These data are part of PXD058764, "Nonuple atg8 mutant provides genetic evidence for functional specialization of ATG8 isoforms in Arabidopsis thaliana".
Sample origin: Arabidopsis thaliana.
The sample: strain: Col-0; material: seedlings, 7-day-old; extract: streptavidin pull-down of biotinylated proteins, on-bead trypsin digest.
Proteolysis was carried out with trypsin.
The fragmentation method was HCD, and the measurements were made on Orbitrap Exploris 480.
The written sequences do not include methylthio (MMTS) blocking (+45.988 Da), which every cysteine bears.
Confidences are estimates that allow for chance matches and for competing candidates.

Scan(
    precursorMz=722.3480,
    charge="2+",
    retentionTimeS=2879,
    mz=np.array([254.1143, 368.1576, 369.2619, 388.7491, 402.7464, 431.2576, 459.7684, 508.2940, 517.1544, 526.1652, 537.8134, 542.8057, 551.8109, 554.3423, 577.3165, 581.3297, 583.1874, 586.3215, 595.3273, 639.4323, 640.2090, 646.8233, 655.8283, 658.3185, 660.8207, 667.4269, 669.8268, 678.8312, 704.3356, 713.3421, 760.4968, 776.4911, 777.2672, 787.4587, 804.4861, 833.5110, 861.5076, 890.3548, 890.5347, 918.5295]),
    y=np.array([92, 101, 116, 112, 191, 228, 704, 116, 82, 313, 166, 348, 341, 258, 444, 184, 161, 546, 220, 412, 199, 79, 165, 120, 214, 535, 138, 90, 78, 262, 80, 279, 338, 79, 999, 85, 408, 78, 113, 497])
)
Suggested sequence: RVLGQLHGGPSSCS (0.99)
Modified residues: only the fixed ones; Precursor error: +3.9 ppm; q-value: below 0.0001; Precursor neutral mass: 1442.681 Da; Cleavage: one end was not made by the enzyme; Order taken from the database: R1-L3, G4-Q5
Fragment ions: 526.17 -> y(5), 583.19 -> y(6), 640.21 -> y(7), 777.27 -> y(8), 890.35 -> y(9), 369.26 -> b(3), 554.34 -> b(5), 667.43 -> b(6), 804.49 -> b(7), 402.75 -> b(7)++, 861.51 -> b(8), 431.26 -> b(8)++, 918.53 -> b(9), 459.77 -> b(9)++, 508.29 -> b(10)++, 551.81 -> b(11)++, 595.33 -> b(12)++, 669.83 -> b(13)++, 787.46 -> b(7)-NH3, 542.81 -> b(11)-H2O++, 586.32 -> b(12)-H2O++, 660.82 -> b(13)-H2O++, 639.43 -> a(6), 776.49 -> a(7), 833.51 -> a(8), 890.53 -> a(9), 713.34 -> p-H2O++